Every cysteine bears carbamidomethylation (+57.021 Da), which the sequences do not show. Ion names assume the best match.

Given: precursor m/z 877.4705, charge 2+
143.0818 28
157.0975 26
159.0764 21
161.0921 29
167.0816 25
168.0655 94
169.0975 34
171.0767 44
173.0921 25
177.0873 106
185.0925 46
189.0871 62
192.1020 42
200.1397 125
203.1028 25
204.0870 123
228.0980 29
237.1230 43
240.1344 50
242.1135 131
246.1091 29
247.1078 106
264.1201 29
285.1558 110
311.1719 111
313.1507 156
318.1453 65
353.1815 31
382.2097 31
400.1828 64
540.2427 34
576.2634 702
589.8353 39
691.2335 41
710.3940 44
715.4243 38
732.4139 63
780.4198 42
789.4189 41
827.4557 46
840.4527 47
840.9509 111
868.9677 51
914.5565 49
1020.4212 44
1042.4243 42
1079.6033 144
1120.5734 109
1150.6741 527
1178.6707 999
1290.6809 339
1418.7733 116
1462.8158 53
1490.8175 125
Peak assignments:
| m/z | ion |
|---|---|
| 177.0873 | y2 |
| 264.1201 | y3 |
| 576.2634 | y7 |
| 1120.5734 | y12 |
| 1290.6809 | y14 |
| 1418.7733 | y15 |
| 1079.6033 | b10 |
| 1178.6707 | b11 |
| 589.8353 | b11++ |
| 710.3940 | b14++ |
| 1490.8175 | b15 |
| 789.4189 | b16++ |
| 159.0764 | y2-H2O |
| 246.1091 | y3-H2O |
| 247.1078 | b2-H2O |
| 318.1453 | b3-H2O |
| 780.4198 | b16-H2O++ |
| 237.1230 | a2 |
| 1150.6741 | a11 |
| 1462.8158 | a15 |
| 868.9677 | p-NH3++ |
| 143.0818 | internal AA |
| 157.0975 | internal PS-CO |
| 161.0921 | internal ST-CO |
| 167.0816 | internal PS-H2O |
| 171.0767 | internal ST-H2O |
| 173.0921 | internal TA |
| 185.0925 | internal PS |
| 189.0871 | internal ST |
| 200.1397 | internal AK |
| 242.1135 | internal PSG |
| 313.1507 | internal PSGA |
| 400.1828 | internal PSGAS |
First choice: YTAKGLFRAAVPSGASTG
Estimated confidence: 90%
Formula: C78H124N22O24; Precursor mass error: +6.0 ppm; Share of listed intensity explained: 79%; Cleavages seen: 8 of 17; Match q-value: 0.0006; Order not fixed by the main ion series: Y1-A3, G5-L6, F7-A10, P12-G14, T17-G18

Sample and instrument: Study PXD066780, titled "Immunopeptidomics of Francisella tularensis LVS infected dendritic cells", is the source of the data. The peptides were not produced by a protease digestion step. MS used: Q Exactive.